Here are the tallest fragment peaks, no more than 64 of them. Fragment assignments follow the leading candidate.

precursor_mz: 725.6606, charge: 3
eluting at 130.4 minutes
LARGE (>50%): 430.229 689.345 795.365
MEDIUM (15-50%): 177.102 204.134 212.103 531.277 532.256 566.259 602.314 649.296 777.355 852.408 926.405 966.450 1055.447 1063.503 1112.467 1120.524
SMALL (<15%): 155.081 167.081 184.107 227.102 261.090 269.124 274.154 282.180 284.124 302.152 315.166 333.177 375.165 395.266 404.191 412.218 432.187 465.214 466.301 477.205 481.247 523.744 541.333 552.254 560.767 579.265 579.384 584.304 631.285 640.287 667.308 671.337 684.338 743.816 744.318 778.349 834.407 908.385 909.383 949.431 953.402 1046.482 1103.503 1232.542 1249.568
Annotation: 204.134 [y2], 333.177 [y3], 430.229 [y4], 531.277 [y5], 602.314 [y6], 689.345 [y7], 852.408 [y8], 966.450 [y9], 1063.503 [y10], 532.256 [y10^2+], 1120.524 [y11], 560.767 [y11^2+], 1249.568 [y12], 302.152 [b2], 465.214 [b3], 566.259 [b4], 667.308 [b5], 795.365 [b6], 926.405 [b7], 1055.447 [b8], 1112.467 [b9], 315.166 [y3-H2O], 412.218 [y4-H2O], 584.304 [y6-H2O], 671.337 [y7-H2O], 949.431 [y9-NH3], 1046.482 [y10-NH3], 523.744 [y10-NH3^2+], 1103.503 [y11-NH3], 552.254 [y11-NH3^2+], 1232.542 [y12-NH3], 649.296 [b5-H2O], 777.355 [b6-H2O], 909.383 [b7-NH3], 177.102 [a1], 274.154 [a2], 155.081 [GP internal], 184.107 [PN-CO internal], 212.103 [PN internal], 227.102 [PE internal], 261.090 [ME internal], 269.124 [GPN internal], 284.124 [EGP internal], 375.165 [PNY internal], 432.187 [GPNY internal]
Suggested sequence: [Carbamidomethyl]-FPYTTQMEGPNYSATPEGK (70%)
Measured neutral mass: 2173.960 Da

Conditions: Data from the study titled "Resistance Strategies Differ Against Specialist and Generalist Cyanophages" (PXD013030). Sample conditions: organism: Synechococcus; treatment: cyanophage infection. Protease used: trypsin. Acquired on Q Exactive with HCD.